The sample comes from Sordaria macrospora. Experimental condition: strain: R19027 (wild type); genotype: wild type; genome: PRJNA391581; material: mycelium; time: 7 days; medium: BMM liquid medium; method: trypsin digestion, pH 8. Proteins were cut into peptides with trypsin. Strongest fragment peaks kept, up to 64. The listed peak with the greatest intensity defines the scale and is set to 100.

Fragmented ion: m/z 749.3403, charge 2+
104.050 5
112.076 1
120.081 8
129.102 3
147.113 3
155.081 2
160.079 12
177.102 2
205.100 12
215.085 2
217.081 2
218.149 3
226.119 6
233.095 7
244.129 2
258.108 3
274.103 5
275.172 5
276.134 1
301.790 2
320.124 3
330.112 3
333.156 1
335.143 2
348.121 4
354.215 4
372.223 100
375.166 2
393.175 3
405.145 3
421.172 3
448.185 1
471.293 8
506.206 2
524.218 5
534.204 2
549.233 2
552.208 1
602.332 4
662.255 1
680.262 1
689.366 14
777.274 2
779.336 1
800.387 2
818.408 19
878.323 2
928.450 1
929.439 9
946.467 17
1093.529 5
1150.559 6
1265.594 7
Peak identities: Imm-F (120.081), y1-18 (129.102), y1 (147.113), internal PG (155.081), a2 (205.100), b2-18 (215.085), internal TD (217.081), y2 (218.149), internal PGA (226.119), b2 (233.095), internal QE (258.108), internal TDG (274.103), y3 (275.172), internal FQ (276.134), a3 (320.124), b3-18 (330.112), internal GFQ (333.156), b3 (348.121), y4-18 (354.215), y4 (372.223), b4 (405.145), internal TDGF (421.172), internal DGFQ (448.185), y5 (471.293), a5 (524.218), b5-18 (534.204), b5 (552.208), y6 (602.332), b6-18 (662.255), y7 (689.366), y8 (818.408), y9-18 (928.450), y9-17 (929.439), y9 (946.467), y10 (1093.529), y11 (1150.559), y12 (1265.594)
Interpretation: MTDGFQESMVPGAK
Posterior probability: 0.99
Modifications: none
Molecular formula: C63H100N16O22S2
Mass error: +1.4 ppm
Explained intensity: 87%
Bond coverage: 12 of 13
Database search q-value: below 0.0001
Protein's organism: Sordaria macrospora
Residues the ladder does not order: M1-T2